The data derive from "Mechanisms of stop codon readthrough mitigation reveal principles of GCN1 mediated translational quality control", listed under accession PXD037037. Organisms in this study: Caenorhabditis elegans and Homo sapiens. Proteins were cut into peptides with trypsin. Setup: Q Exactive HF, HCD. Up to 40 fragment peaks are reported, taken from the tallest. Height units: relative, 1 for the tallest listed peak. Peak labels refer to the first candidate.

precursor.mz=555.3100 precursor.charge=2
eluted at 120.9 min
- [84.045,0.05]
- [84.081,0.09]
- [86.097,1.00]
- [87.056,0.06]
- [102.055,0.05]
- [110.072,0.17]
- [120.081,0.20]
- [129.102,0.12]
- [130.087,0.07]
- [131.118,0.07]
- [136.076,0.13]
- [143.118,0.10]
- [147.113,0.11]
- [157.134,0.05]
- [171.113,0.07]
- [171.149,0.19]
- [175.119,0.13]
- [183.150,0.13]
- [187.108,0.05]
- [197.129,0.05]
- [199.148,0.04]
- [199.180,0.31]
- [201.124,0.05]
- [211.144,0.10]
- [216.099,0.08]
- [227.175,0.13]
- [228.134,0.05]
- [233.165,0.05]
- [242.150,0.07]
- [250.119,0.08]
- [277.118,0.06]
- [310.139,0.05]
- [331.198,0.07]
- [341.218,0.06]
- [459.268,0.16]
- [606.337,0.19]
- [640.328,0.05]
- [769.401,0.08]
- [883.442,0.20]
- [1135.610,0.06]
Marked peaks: y1+ (175.119), y5+ (459.268), y6+ (606.337), y7+ (769.401), y8+ (883.442), b2+ (227.175), b3+ (341.218), a2+ (199.180), internal GL-CO (143.118), internal GL (171.113), internal LN (228.134), Imm-L/I (86.097), Imm-N (87.056), Imm-F (120.081), Imm-Y (136.076)
Hits:
1) LLNYFGGLGR: 99%
PTMs: none
Precursor mass error: +2.3 ppm
Cleavages seen: 5 of 9
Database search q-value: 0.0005
Measured neutral mass: 1108.605 Da
Order taken from the database: G6-G9